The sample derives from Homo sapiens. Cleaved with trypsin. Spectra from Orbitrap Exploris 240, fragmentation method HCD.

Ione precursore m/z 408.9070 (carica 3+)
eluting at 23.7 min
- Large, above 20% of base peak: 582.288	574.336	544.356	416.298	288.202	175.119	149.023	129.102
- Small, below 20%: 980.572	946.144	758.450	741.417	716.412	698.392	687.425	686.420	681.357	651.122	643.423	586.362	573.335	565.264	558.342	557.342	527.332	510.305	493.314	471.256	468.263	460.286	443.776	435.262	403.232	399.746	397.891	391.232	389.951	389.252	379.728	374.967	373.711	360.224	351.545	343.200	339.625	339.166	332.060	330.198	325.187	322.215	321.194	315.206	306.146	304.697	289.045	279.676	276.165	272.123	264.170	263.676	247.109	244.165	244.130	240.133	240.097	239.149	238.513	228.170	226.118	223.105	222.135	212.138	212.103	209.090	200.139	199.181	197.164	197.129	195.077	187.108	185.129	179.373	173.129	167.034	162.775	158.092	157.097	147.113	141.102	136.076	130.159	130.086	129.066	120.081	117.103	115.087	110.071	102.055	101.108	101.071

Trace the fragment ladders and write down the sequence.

The 3+ precursor at m/z 408.9070 corresponds to a neutral mass of 1223.699 Da.

Reading the y ions from the C-terminus, with water plus a proton (19.018) as the start:
y1 175.119: +156.101 = R
y2 288.202: +113.083 = L/I
y3 416.298: +128.096 = K
y4 544.356: +128.058 = Q
y5 643.423: +99.067 = V
y6 758.450: +115.027 = D
The last y ion falls 466.26 short of MH+, which corresponds to a gap (residues unknown)

Starting from a proton (1.007), the b series reads from the N-terminus:
b? 240.097: +239.090 = a gap (residues unknown)
b? 339.166: +99.069 = V
b? 582.288: +243.122 = possibly D + K, or R + S
b? 681.357: +99.069 = V

Joining the ladders at b 339.166 and y 758.450: 128.10 = K

These steps get as far as <239.090>VKDVQKLR, leaving the gaps open. Mass does not tell L from I, so L stands for either.

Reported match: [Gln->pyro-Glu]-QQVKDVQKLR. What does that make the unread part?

239.090 Da is [Gln->pyro-Glu]-QQ, whose residues add up to 239.091.
Whole peptide: calculated 1223.699 Da, measured 1223.699.

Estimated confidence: 99%
Peak assignments: 175.119 y1, 288.202 y2, 416.298 y3, 544.356 y4, 643.423 y5, 322.215 y5++, 758.450 y6, 379.728 y6++, 443.776 y7++, 493.314 y8++, 557.342 y9++, 240.097 b2, 339.166 b3, 582.288 b5, 681.357 b6, 158.092 y1-NH3, 200.139 y3-NH3++, 527.332 y4-NH3, 264.170 y4-NH3++, 741.417 y6-NH3, 435.262 y7-NH3++, 565.264 b5-NH3, 212.103 a2, 403.232 precursor-NH3+++, 343.200 int VKD, 471.256 int QVKD, 101.071 imm(Q), 101.108 imm(K)